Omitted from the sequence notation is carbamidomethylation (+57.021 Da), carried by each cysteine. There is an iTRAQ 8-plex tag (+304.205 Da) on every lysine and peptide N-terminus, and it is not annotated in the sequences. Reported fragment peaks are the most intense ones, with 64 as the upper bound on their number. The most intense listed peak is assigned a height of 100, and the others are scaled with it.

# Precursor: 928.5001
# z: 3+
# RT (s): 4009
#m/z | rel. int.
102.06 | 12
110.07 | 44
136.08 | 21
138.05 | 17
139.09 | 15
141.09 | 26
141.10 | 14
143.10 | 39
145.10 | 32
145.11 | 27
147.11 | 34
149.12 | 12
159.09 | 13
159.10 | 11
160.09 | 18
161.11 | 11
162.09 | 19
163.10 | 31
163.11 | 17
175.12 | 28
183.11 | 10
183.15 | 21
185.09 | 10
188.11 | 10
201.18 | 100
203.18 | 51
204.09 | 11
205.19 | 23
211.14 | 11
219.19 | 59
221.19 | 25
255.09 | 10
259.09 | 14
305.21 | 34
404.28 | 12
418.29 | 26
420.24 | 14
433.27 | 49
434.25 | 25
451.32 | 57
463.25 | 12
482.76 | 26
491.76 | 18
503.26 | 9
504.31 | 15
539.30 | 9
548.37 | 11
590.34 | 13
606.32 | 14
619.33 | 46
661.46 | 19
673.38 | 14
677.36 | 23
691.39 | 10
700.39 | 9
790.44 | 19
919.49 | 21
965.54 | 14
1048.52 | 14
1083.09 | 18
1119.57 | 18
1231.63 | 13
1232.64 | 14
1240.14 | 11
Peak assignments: [(175.12, "y1"), (160.09, "y3^2+"), (606.32, "y6"), (677.36, "y7"), (790.44, "y8"), (919.49, "y9"), (1048.52, "y10"), (1119.57, "y11"), (1232.64, "y12"), (1083.09, "y17^2+"), (433.27, "b1"), (504.31, "b2"), (619.33, "b3"), (102.06, "imm. E"), (305.21, "tag ion")]
Possible peptides:
1. QADLEKEELAEELASSLSGR, probability 0.99
Modified residues: only the fixed ones; Calculated mass: 2782.4810 Da; Intensity explained: 24%; Bonds covered: 12 of 19; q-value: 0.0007; Species: Homo sapiens

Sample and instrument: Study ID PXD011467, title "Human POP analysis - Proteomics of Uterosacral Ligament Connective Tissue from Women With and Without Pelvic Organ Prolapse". Sample source (organism): Homo sapiens. Conditions of this sample: material: uterosacral ligament connective tissue. Protein cleavage by trypsin. Note that the instrument was Q Exactive.